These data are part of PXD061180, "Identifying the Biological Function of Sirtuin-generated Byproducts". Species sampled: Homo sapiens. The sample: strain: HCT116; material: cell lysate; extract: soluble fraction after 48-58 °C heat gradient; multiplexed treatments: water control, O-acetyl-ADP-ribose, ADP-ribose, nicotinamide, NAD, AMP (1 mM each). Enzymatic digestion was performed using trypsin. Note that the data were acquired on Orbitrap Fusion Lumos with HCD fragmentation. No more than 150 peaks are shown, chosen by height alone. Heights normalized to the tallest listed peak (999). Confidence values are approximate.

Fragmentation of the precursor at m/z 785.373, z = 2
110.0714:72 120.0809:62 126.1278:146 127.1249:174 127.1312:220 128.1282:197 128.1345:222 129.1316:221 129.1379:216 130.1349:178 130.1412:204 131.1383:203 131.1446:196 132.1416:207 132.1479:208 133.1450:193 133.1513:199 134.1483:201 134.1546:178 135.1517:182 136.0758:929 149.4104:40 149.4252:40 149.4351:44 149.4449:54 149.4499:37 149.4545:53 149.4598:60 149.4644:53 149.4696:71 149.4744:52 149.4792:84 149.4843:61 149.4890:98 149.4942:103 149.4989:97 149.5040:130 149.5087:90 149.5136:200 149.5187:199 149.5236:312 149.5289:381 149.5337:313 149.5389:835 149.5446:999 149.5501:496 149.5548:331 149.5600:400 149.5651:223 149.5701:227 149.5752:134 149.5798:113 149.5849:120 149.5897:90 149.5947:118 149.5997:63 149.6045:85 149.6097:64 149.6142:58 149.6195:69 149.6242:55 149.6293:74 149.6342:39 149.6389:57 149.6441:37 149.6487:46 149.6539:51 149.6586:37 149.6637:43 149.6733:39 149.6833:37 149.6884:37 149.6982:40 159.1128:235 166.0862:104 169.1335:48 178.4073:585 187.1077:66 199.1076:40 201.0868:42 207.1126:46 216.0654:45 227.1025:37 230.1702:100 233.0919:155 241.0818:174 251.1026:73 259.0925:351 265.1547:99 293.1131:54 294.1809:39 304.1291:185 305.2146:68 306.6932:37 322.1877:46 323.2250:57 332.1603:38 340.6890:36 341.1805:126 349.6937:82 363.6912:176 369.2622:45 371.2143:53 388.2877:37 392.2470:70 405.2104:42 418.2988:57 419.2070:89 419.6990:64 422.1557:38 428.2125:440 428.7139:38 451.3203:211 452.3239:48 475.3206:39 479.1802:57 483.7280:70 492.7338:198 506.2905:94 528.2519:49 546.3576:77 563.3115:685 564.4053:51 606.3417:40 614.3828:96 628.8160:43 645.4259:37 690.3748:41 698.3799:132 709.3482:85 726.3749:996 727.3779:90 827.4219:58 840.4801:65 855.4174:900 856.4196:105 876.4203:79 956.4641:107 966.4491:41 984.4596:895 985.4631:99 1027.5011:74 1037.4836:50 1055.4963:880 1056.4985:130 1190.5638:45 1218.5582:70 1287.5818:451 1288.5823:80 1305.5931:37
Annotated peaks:
166.0862 y1 +F
265.1547 y2 +V
392.2470 b1 +[+304.2071]-S
506.2905 b2 +N
563.3115 b3 +G
726.3749 b4 +Y
855.4174 b5 +E
984.4596 b6 +E
1055.4963 b7 +A
1218.5582 b8 +Y
1305.5931 b9 +S
709.3482 b4-NH3
966.4491 b6-H2O
1037.4836 b7-H2O
1287.5818 b9-H2O
698.3799 a4
827.4219 a5
956.4641 a6
1027.5011 a7
1190.5638 a8
422.1557 int YEE
479.1802 int GYEE
120.0809 imm(F)
136.0758 imm(Y)
305.2146 tag ion
126.1278 reporter ion
127.1249 reporter ion
127.1312 reporter ion
128.1282 reporter ion
128.1345 reporter ion
129.1316 reporter ion
129.1379 reporter ion
130.1349 reporter ion
130.1412 reporter ion
131.1383 reporter ion
131.1446 reporter ion
132.1416 reporter ion
132.1479 reporter ion
133.1450 reporter ion
133.1513 reporter ion
134.1483 reporter ion
134.1546 reporter ion
135.1517 reporter ion
727.3779 b4 isotope
856.4196 b5 isotope
985.4631 b6 isotope
1056.4985 b7 isotope
1288.5823 b9-H2O isotope
First choice: [+304.2071]-SNGYEEAYSVF, very high, 99%
Chemical formula: C65[13C]7H101N13[15N]2O24
Monoisotopic mass: 1568.7319 Da
Bond coverage: 10 of 10
Protein: Platelet-activating factor acetylhydrolase IB subunit beta (PAFAH1B1, P43034)
Protein's organism: Homo sapiens